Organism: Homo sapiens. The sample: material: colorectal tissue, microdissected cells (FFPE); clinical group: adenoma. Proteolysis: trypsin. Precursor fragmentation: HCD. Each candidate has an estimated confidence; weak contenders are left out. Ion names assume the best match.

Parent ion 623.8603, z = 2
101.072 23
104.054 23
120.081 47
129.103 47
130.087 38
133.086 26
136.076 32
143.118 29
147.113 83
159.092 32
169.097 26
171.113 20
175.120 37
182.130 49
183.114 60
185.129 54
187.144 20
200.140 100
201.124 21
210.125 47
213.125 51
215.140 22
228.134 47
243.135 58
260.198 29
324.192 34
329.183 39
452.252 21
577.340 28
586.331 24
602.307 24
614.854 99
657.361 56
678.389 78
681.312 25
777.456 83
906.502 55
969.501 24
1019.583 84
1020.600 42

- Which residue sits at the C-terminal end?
  Lysine, written K.

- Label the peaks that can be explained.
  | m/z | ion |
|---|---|
| 147.113 | y1 |
| 260.198 | y2 |
| 577.340 | y5 |
| 678.389 | y6 |
| 777.456 | y7 |
| 906.502 | y8 |
| 1019.583 | y9 |
| 228.134 | b2 |
| 129.103 | y1-18 |
| 130.087 | y1-17 |
| 210.125 | b2-18 |
| 324.192 | b3-17 |
| 452.252 | b4-18 |
| 101.072 | a1 |
| 200.140 | a2 |
| 614.854 | p-18^2 |
| 183.114 | internal VT-18 |
| 201.124 | internal VT |
| 215.140 | internal LE-28 |
| 243.135 | internal LE |
| 104.054 | M immonium |

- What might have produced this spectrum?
  - QVLEVTSMVLK | very high

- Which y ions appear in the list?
  y1, y2, y5, y6, y7, y8 and y9.